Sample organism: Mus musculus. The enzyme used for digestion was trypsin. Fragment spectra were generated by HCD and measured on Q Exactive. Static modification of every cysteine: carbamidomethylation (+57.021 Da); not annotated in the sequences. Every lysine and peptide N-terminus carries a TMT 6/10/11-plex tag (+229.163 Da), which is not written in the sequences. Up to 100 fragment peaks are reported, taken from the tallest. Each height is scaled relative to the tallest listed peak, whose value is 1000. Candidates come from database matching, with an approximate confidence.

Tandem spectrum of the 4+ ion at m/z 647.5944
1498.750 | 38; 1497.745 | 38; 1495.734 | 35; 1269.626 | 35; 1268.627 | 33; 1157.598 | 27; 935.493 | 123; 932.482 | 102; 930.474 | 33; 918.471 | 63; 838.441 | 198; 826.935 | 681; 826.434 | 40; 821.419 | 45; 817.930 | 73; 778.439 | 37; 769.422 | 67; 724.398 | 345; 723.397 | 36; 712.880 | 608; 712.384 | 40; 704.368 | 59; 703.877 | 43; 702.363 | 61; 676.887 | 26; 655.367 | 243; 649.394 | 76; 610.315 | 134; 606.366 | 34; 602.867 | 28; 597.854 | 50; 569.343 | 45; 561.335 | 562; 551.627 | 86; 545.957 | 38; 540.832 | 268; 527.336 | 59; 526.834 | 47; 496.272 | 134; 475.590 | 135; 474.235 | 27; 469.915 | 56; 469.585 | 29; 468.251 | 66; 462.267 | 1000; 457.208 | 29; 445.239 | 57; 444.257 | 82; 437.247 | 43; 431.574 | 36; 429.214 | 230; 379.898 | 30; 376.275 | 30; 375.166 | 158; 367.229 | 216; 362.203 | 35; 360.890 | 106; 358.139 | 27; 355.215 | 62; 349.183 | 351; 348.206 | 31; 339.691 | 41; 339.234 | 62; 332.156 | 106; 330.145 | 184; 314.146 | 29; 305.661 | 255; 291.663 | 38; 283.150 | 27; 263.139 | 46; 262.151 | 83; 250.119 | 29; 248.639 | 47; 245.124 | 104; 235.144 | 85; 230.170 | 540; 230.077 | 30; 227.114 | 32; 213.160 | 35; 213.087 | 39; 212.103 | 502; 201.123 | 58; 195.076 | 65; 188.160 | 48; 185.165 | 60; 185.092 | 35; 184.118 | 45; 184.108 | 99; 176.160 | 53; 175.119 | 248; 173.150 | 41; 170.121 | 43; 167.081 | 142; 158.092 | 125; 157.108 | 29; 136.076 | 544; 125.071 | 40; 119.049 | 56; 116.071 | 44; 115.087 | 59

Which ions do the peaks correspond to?
462.267 y4 | 826.935 b11 2+ | 712.880 b9 2+ | 561.335 y5 | 136.076 imm Y | 230.170 intact tag | 212.103 internal-PN | 349.183 y3 | 724.398 y6 | 540.832 b5 2+ | 305.661 b3 2+ | 175.119 y1 | 655.367 b8 2+ | 367.229 b1 | 838.441 y7 | 375.166 internal-PNY | 475.590 b9 3+ | 610.315 b3 | 496.272 b2 | 158.092 y1-NH3 | 935.493 y8 | 360.890 b5 3+ | 332.156 y3-NH3 | 245.124 y2-NH3 | 932.482 b13 2+ | 184.108 internal-PN-CO | 551.627 b11 3+ | 235.144 internal-YV-CO | 262.151 y2 | 444.257 y4-H2O | 817.930 b11-H2O 2+ | 769.422 b10 2+ | 468.251 y8 2+ | 918.471 y8-NH3 | 339.234 a1 | 185.165 internal-VL-CO | 704.368 b9-NH3 2+ | 201.123 internal-LS | 445.239 y4-NH3 | 597.854 b7 2+ | 248.639 b2 2+ | 263.139 internal-YV | 821.419 y7-NH3 | 184.118 b1 2+ | 569.343 b6 2+ | 703.877 b9-H2O 2+ | 437.247 b8 3+ | 213.087 internal-DP | 723.397 b4 | 362.203 b4 2+ | 213.160 internal-VL | 185.092 internal-DP-CO | 230.077 internal-GGD | 379.898 b6 3+ | 157.108 y1-H2O | 474.235 internal-PNYV

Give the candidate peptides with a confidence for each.
HENLKGGDDLDPNYVLSSR (confident, 99%)

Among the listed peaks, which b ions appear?
b1, b2, b3, b4, b5, b6, b7, b8, b9, b10, b11 and b13.

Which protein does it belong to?
Creatine kinase M-type (Ckm, P07310), residues 112 to 130.